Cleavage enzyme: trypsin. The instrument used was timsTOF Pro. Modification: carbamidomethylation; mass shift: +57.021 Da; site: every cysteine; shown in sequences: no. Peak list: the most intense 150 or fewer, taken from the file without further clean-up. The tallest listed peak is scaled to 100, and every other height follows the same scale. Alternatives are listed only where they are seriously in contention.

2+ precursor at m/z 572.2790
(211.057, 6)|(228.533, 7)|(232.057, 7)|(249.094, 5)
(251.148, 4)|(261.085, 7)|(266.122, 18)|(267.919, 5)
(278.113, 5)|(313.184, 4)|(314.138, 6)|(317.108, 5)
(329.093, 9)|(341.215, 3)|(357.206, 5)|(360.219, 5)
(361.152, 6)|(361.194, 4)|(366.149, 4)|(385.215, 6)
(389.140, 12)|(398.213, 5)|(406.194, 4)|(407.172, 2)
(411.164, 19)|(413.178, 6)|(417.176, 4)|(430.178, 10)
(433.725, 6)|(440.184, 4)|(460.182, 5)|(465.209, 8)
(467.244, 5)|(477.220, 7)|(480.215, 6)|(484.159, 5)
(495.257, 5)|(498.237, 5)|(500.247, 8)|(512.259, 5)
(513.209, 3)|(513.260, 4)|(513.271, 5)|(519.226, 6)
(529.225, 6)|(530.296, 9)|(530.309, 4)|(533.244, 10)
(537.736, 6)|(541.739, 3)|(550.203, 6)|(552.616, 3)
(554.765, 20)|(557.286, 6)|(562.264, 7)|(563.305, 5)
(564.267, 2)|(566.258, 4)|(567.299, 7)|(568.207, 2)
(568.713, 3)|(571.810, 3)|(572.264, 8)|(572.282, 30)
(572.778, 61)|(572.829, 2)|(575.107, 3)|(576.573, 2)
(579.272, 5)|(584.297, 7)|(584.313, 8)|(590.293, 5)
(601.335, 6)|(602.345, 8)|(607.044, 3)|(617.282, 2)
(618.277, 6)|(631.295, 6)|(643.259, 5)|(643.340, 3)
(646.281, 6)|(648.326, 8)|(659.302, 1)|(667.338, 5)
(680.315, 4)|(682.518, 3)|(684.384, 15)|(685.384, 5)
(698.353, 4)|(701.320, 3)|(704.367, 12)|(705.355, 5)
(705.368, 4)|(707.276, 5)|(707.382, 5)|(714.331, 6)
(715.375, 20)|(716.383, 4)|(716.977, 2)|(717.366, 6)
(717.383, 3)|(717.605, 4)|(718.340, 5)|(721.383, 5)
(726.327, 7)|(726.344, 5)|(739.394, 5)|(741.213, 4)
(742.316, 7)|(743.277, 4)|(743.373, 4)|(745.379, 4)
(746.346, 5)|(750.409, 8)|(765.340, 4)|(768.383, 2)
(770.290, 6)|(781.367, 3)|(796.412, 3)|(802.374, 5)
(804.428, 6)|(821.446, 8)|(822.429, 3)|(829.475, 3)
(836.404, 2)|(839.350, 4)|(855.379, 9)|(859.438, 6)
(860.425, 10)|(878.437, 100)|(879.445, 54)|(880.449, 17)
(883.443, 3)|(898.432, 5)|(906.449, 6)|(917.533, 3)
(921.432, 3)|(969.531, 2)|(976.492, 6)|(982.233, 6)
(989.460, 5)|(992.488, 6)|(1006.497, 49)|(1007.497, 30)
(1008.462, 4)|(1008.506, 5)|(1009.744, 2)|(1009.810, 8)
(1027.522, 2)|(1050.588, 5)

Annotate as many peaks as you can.
530.296 y4 | 601.335 y5 | 715.375 y6 | 878.437 y7 | 1006.497 y8 | 266.122 b2 | 742.316 b6 | 385.215 y3-NH3 | 513.271 y4-NH3 | 584.313 y5-NH3 | 698.353 y6-NH3 | 989.460 y8-NH3 | 249.094 b2-NH3 | 572.282 precursor(2+) | 313.184 AQL internal | 716.383 y6 iso1 | 717.383 y6 iso2 | 879.445 y7 iso1 | 880.449 y7 iso2 | 1007.497 y8 iso1 | 1008.506 y8 iso2

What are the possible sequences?
1. HQYNAQLNR: confident

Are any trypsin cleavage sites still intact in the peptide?
None were missed.

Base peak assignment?
m/z: 878.437 | Ion: y7 | Description: the last 7 residues (YNAQLNR), charge 1+